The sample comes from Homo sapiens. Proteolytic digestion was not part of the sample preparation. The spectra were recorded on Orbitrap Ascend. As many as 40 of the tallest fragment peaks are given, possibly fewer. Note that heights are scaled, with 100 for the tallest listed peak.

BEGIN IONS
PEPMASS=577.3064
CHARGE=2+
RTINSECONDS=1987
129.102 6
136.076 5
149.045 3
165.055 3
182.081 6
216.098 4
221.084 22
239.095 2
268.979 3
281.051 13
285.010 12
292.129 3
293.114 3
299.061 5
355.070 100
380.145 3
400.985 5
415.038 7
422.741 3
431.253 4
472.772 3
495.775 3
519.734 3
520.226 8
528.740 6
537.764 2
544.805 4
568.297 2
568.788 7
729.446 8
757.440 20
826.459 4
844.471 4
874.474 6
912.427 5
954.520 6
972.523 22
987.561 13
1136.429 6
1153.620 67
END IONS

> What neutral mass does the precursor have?
1152.598 Da = 2 × (m/z − 1.00728).

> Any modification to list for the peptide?
The answer is no.

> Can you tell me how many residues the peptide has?
The peptide has 9 residues.

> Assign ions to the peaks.
y1 +Y at 182.081, y7 at 912.427, b6 at 757.440, b7 +S at 844.471, b7^2 at 422.741, b8 +Q at 972.523, y2-H2O at 292.129, y2-NH3 at 293.114, y3-NH3 at 380.145, b7-H2O at 826.459, b8-H2O at 954.520, a6 at 729.446, precursor-H2O^2 at 568.297, precursor-NH3^2 at 568.788, immonium Y at 136.076

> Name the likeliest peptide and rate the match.
IKREMVSQY (99%)

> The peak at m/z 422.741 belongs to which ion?
The ion b7^2 accounts for m/z 422.741: the first 7 residues (IKREMVS), charge 2+.

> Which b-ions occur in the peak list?
b6, b7 and b8.